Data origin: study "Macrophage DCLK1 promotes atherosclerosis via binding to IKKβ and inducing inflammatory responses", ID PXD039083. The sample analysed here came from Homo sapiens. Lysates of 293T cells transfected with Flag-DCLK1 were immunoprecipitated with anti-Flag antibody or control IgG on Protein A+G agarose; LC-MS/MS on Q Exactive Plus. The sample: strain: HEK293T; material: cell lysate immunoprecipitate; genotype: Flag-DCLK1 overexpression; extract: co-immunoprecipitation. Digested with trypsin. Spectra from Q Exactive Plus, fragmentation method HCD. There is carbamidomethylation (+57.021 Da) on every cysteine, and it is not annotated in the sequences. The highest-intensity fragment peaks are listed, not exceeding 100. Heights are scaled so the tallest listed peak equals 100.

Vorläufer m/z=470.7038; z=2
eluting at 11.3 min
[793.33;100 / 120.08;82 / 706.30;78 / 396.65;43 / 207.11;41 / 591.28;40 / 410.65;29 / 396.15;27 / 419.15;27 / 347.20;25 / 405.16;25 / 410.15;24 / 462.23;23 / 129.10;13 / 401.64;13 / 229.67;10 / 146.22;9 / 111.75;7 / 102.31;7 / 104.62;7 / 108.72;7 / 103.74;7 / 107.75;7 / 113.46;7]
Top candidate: FSDEDATR (very high, 99%)
Formula: C38H57N11O17
Calculated mass: 939.3934 Da
Mass error: -0.4 ppm
Explained intensity: 59%
Cleavages seen: 5 of 7
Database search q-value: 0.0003
Precursor neutral mass: 939.393 Da
Order not shown by the fragments: A6-R8
Peaks accounted for:
mz,ion
120.08,imm(F)
207.11,a2
347.20,y3
462.23,y4
591.28,y5
706.30,y6
793.33,y7